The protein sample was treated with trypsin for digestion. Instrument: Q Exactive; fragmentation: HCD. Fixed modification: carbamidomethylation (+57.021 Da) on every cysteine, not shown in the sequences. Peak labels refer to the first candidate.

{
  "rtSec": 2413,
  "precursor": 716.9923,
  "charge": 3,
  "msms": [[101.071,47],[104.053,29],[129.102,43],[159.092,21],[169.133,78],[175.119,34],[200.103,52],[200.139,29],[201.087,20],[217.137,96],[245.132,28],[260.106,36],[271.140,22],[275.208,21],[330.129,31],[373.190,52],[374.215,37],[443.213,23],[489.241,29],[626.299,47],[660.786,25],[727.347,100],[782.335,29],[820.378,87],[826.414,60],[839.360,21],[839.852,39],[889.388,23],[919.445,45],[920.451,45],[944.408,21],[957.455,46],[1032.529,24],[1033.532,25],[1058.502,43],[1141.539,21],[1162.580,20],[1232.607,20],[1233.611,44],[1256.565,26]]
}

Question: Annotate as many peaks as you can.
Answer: 175.12 is y1 +R, 374.22 is y3 +QA, 489.24 is y4 +D, 626.30 is y5 +H, 727.35 is y6 +T, 826.41 is y7 +V, 957.46 is y8 +M, 1058.50 is y9 +T, 660.79 is y11 2+ +DM[+15.9949], 782.34 is y13 2+ +GW, 839.36 is y14 2+ +N, 245.13 is b2 +IM, 373.19 is b3 +Q, 1141.54 is y10-CH4SO, 1256.57 is y11-CH4SO, 944.41 is y16-NH3 2+, 217.14 is a2, 200.10 is internal-QA, 260.11 is internal-MQ, 271.14 is internal-VNG, 101.07 is immonium Q, 104.05 is immonium M, 159.09 is immonium W

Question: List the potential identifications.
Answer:
1. IMQVNGWDM[+15.9949]TMVTHDQAR (prob. 99%)

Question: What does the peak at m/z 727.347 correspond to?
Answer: The ion y6 gives the peak at m/z 727.347; it corresponds to the last 6 residues (THDQAR), charge 1+.

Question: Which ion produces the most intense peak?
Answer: The signal at m/z 727.347 is annotated y6: the last 6 residues (THDQAR), charge 1+.

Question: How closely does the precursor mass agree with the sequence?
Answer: Computed m/z 716.9923, giving 0.0 ppm error.

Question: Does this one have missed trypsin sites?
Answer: The peptide contains none.